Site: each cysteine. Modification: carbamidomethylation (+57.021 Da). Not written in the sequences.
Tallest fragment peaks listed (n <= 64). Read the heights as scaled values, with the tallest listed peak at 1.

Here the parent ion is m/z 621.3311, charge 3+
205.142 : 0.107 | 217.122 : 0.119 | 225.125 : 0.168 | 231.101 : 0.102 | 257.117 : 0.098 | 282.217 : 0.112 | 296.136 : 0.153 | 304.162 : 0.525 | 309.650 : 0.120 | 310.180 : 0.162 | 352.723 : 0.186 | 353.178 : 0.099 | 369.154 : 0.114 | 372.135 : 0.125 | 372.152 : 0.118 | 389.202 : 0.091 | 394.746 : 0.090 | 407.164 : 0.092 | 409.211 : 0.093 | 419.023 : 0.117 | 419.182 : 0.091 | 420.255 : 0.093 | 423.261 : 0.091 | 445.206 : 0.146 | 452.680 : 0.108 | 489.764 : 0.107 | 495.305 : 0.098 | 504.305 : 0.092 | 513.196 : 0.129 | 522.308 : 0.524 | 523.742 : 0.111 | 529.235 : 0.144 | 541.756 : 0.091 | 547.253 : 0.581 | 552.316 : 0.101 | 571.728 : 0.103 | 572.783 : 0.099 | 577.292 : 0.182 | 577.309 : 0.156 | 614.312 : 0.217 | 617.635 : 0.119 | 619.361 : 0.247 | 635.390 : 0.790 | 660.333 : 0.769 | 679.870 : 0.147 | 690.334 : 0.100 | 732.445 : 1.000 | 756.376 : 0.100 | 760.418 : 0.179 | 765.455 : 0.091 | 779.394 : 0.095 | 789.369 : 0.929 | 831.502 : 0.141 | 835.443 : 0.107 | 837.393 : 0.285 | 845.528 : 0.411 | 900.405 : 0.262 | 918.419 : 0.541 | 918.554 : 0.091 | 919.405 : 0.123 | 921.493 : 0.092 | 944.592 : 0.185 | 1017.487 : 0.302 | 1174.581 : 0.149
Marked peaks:
304.162	y2
419.182	y3
547.253	y4
660.333	y5
789.369	y6
918.419	y7
1017.487	y8
614.312	y10^2
296.136	b3
522.308	b5
635.390	b6
732.445	b7
845.528	b8
423.261	b8^2
944.592	b9
529.235	y4-H2O
900.405	y7-H2O
835.443	b15-H2O^2
Assignment: GTHIIIPLVEELQDER
Confidence: very high
Formula: C82H136N22O27; Share of listed intensity explained: 57%; Cleavages seen: 11 of 15; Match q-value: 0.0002; Residues whose order the peaks leave open: G1-H3, E15-R16

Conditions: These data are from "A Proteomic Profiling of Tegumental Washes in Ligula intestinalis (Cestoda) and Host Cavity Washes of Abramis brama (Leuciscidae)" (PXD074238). The proteins had been digested by trypsin. The mass spectrometer was timsTOF Pro.